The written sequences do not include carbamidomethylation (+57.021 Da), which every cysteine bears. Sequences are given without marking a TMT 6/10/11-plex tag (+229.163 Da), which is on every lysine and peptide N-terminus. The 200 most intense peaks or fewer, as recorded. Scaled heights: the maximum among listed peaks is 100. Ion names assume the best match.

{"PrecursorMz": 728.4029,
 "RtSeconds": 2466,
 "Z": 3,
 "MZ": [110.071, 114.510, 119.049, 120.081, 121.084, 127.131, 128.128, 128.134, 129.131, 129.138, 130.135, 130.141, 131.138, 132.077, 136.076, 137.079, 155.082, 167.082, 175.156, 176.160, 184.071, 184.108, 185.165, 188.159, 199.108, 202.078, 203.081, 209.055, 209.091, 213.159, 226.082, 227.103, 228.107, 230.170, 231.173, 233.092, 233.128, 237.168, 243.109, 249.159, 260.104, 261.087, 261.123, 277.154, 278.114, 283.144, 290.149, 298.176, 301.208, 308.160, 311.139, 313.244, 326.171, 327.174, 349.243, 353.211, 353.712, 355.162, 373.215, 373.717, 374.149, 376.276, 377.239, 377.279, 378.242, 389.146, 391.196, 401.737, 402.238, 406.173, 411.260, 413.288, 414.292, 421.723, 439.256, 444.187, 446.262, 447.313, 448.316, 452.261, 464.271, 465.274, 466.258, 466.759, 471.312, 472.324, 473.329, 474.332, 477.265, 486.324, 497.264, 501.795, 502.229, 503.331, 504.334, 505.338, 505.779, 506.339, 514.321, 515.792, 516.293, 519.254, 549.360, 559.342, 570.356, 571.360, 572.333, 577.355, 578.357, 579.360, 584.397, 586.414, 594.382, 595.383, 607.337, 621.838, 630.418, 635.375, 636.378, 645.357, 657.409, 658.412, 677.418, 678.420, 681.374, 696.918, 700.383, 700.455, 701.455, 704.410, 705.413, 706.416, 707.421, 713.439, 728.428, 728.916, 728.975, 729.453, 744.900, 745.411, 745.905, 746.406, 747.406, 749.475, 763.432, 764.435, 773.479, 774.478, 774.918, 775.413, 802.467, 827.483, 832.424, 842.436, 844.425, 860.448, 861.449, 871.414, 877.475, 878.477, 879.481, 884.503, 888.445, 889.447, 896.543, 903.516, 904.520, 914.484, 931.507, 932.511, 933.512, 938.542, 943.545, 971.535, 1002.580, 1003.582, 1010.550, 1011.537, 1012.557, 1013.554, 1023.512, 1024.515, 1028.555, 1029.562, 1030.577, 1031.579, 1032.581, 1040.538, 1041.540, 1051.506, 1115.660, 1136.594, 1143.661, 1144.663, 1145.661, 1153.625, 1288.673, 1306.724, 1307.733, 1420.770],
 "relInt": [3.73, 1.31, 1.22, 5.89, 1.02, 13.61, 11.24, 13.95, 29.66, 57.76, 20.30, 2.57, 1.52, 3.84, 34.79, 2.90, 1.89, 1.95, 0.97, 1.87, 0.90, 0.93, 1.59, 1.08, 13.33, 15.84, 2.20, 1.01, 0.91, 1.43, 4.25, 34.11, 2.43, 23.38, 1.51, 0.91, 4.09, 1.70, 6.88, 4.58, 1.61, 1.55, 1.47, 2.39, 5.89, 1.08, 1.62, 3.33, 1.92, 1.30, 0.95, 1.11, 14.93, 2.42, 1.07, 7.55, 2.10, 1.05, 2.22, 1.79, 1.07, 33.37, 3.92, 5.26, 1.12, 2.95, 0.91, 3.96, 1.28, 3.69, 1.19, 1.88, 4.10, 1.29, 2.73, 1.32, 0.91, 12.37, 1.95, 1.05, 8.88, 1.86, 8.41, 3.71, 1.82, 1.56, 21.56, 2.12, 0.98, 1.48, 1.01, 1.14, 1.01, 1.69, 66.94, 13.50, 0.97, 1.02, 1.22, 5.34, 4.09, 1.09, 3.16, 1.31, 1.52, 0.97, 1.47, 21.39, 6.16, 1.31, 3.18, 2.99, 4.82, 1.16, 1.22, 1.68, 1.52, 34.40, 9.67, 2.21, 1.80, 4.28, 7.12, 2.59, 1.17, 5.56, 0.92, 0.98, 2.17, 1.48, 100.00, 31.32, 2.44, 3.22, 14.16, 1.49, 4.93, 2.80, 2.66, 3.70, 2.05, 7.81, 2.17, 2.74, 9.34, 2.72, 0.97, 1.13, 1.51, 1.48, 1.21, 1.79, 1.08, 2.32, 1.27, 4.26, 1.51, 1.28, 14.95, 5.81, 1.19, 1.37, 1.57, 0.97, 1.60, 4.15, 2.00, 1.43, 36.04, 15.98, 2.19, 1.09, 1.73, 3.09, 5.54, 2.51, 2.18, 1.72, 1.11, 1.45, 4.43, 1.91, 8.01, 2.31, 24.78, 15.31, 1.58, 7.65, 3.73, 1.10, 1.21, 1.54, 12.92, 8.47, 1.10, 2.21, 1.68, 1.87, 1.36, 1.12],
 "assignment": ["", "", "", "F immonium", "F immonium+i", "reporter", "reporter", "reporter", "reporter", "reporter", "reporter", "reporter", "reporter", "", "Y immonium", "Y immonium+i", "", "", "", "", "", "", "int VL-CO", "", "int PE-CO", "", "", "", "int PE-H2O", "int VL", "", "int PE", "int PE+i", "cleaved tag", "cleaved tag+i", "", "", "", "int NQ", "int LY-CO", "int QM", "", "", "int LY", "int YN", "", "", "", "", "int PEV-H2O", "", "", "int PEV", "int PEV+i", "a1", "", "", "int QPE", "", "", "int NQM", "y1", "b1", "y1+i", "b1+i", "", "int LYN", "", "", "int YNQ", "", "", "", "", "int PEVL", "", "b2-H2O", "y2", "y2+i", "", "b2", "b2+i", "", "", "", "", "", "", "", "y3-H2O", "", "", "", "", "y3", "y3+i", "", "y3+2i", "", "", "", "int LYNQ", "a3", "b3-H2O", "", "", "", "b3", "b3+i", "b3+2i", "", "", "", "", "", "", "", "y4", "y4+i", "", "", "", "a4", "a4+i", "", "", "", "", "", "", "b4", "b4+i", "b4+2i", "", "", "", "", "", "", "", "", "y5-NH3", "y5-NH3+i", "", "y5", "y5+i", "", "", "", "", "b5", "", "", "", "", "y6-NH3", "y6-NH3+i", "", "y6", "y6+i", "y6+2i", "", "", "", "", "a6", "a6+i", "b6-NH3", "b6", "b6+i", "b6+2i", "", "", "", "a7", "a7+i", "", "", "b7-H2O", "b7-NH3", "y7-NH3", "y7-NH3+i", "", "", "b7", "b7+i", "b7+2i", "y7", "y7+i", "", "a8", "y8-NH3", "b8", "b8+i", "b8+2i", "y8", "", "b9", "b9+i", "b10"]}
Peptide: FSLQPEVLYNQMGAK (99%)
PTMs: only the fixed ones | Chemical formula: C94[13C]8H161N21[15N]2O27S | Share of listed intensity explained: 77% | Bond coverage: 14 of 14 | Protein match: PorT family protein (EU348_10875, A0A411DMS7) | Location: 83-97 | Cleavage: one end was not made by the enzyme | Order taken from the database: none

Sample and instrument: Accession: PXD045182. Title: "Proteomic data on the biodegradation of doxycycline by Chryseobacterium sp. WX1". Sample source (organism): Chryseobacterium sp. P567. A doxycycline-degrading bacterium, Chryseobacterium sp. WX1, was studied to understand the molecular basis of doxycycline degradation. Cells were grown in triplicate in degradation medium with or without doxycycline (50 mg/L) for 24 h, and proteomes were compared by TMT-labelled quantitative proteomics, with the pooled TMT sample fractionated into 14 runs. The sample: strain: WX1; material: cells; time: 24 h; medium: doxycycline degradation medium. The sample was digested using trypsin. Measured on Orbitrap Exploris 480 (HCD).